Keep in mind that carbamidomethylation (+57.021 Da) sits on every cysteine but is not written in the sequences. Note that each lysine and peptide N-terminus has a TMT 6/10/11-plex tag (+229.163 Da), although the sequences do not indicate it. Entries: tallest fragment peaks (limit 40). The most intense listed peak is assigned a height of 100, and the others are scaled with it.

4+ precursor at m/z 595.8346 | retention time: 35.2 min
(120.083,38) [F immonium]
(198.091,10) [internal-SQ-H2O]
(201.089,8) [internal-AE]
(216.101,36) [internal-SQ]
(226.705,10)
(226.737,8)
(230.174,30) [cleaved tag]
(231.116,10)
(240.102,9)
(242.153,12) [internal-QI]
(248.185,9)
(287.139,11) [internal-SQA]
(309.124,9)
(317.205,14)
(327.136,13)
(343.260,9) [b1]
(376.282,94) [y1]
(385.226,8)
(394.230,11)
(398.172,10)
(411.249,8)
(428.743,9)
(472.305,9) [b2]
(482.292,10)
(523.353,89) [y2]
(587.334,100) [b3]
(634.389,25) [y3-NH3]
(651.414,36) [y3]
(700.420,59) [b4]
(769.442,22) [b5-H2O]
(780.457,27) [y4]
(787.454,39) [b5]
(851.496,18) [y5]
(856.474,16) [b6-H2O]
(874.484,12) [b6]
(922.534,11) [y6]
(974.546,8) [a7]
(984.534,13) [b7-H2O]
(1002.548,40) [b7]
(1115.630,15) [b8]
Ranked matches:
1. IEDLSSQIQSQAAEQFK, highly likely
2. IEDLSSQLQSQAAEQFK, less likely
These differ only by I and L, which have the same mass.
Calculated monoisotopic mass: 2379.2687 Da; Backbone bonds with an ion: 14 of 16; Observed mass: 2379.309 Da

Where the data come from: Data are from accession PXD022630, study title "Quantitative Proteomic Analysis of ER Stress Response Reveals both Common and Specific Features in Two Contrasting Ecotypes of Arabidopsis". Origin (species): Arabidopsis thaliana. Experimental condition: material: whole seedlings. Protein digestion was performed with trypsin. The measurements used Q Exactive as the mass spectrometer and HCD for fragmentation.